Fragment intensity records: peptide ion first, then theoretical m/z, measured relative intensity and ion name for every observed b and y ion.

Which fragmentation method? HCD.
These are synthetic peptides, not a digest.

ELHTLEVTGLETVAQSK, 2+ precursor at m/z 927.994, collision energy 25
147.113 33 y1
234.145 121 y2
362.203 88 y3
380.193 461 b3
433.241 318 y4
481.241 307 b4
532.309 77 y5
547.298 22 b10++
594.325 252 b5
633.357 154 y6
662.343 22 b12++
711.877 33 b13++
723.367 340 b6
747.396 33 b14++
762.399 143 y7
806.931 999 y15++
822.436 329 b7
854.941 22 b16++
863.473 121 y16++
875.483 55 y8
923.483 176 b8
932.505 373 y9
980.505 77 b9
1033.552 604 y10
1093.589 110 b10
1132.621 362 y11
1222.631 99 b11
1261.663 648 y12
1323.679 55 b12
1374.747 417 y13
1422.747 44 b13
1475.795 494 y14
1493.785 99 b14
1621.843 44 b15

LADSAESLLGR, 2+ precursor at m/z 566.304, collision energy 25
175.119 20 y1
185.128 519 b2
232.140 210 y2
300.155 250 b3
345.224 150 y3
387.187 120 b4
416.730 10 y8++
458.225 110 b5
458.309 100 y4
474.243 50 y9++
509.762 40 y10++
545.341 360 y5
587.267 60 b6
674.383 509 y6
745.420 320 y7
787.383 40 b8
832.452 340 y8
900.467 30 b9
947.479 999 y9
1018.516 250 y10

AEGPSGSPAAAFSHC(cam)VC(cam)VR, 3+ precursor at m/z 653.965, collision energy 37
175.119 200 y1
201.087 350 b2
258.108 110 b3
274.187 60 y2
355.161 20 b4
415.692 190 y6++
434.218 180 y3
459.208 140 y7++
532.742 120 y8++
533.286 190 y4
568.260 250 y9++
586.247 20 b7
603.779 280 y10++
639.298 240 y11++
687.824 999 y12++
693.317 519 y5
731.340 110 y13++
759.851 150 y14++
803.367 240 y15++
830.376 430 y6
851.893 30 y16++
880.404 20 y17++
917.408 689 y7
1064.476 559 y8
1135.514 420 y9
1206.551 280 y10
1277.588 150 y11
1374.641 210 y12
1461.673 10 y13
1518.694 20 y14
1605.726 20 y15

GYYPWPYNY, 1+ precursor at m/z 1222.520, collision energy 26
296.124 90 y2
384.155 40 b3
459.187 20 y3
481.208 70 b4
556.240 999 y4
667.287 50 b5
742.320 60 y5
764.340 30 b6
839.372 599 y6
927.404 40 b7
1002.436 120 y7
1041.447 20 b8

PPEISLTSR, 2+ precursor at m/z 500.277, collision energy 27
175.119 20 y1
195.113 40 b2
262.151 10 y2
324.155 50 b3
363.199 40 y3
437.239 40 b4
451.751 999 y8++
476.283 40 y4
524.271 10 b5
563.315 190 y5
676.399 210 y6
805.441 200 y7
825.435 10 b8
902.494 490 y8

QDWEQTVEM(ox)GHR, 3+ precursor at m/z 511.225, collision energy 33
156.593 20 y2++
175.119 350 y1
185.103 20 y3++
244.093 170 b2
258.621 90 y4++
312.178 110 y2
323.142 170 y5++
369.199 490 y3
372.677 150 y6++
423.200 220 y7++
430.172 80 b3
487.230 100 y8++
516.235 430 y4
551.751 120 y9++
559.215 110 b4
644.791 40 y10++
645.277 999 y5
687.273 60 b5
702.304 20 y11++
744.346 260 y6
788.321 40 b6
845.393 210 y7
973.452 40 y8
1102.495 20 y9

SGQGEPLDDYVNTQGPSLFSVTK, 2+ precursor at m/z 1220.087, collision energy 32
145.061 90 b2
147.113 70 y1
248.160 350 y2
273.119 200 b3
330.141 220 b4
347.229 120 y3
434.261 480 y4
459.183 210 b5
556.236 30 b6
581.329 400 y5
669.320 80 b7
694.413 120 y6
781.445 40 y7
784.347 60 b8
878.498 420 y8
899.374 40 b9
935.520 999 y9
990.999 120 y18++
1062.438 50 b10
1063.578 170 y10
1161.506 30 b11
1164.626 360 y11
1278.669 629 y12
1377.737 310 y13
1540.801 160 y14
1655.828 120 y15
1770.854 120 y16
1883.938 20 y17
1980.991 160 y18

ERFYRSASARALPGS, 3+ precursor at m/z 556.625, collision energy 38
106.050 178 y1
163.071 24 y2
260.124 999 y3
286.151 119 b2
373.208 48 y4
376.696 297 b5++
420.212 48 b6++
433.219 59 b3
455.730 36 b7++
499.246 71 b8++
534.765 107 b9++
536.797 48 y11++
596.283 131 b4
600.346 24 y6
612.815 48 b10++
618.328 262 y12++
648.334 95 b11++
671.383 95 y7
691.862 476 y13++
704.876 24 b12++
752.384 24 b5
758.416 155 y8
829.453 131 y9
916.485 190 y10

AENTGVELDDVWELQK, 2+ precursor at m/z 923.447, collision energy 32
147.113 230 y1
201.087 509 b2
275.171 260 y2
315.130 230 b3
388.255 470 y3
416.178 90 b4
473.199 90 b5
517.298 410 y4
572.267 210 b6
703.377 739 y5
802.446 190 y6
917.473 260 y7
1032.500 490 y8
1145.584 529 y9
1274.626 999 y10
1373.695 280 y11
1430.716 420 y12

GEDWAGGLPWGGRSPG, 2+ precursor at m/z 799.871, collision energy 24
173.092 80 y2
187.071 20 b2
260.124 30 y3
302.098 40 b3
416.225 10 y4
473.247 40 y5
488.178 50 b4
530.268 130 y6
559.215 100 b5
616.236 20 b6
649.325 40 y13++
673.258 40 b7
706.839 20 y14++
713.829 30 b14++
716.347 40 y7
786.342 270 b8
813.400 999 y8
926.484 50 y9
983.506 70 y10
1040.527 300 y11
1069.474 40 b10
1111.564 150 y12
1126.495 10 b11
1339.618 20 b13
1426.650 40 b14